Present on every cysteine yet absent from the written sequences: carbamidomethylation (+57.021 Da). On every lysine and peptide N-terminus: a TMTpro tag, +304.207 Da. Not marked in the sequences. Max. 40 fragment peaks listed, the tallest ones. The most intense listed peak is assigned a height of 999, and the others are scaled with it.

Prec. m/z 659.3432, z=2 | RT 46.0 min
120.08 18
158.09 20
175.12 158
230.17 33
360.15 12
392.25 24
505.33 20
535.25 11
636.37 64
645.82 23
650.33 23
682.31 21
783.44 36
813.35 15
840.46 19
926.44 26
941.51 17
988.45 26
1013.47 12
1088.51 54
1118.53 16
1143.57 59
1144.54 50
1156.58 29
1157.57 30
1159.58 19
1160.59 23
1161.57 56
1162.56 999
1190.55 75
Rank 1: SLMFGTSDR - very strong
Theoretical neutral mass: 1316.6719 Da | Precursor mass error: -0.1 ppm | Intensity explained: 27% | Measured neutral mass: 1316.672 Da
Explained peaks:
175.12 y1
535.25 y5
682.31 y6
813.35 y7
926.44 y8
392.25 b1
505.33 b2
636.37 b3
783.44 b4
840.46 b5
941.51 b6
1143.57 b8
158.09 y1-NH3
360.15 y3-NH3
650.33 precursor-H2O 2+
120.08 Imm-F

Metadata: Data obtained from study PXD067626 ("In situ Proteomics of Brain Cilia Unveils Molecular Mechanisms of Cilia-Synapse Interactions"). Material from Mus musculus was analysed. Conditions of this sample: extract: streptavidin-enriched biotinylated proteins; fraction: fraction 11. The proteins had been digested by trypsin. Which fragmentation method? HCD.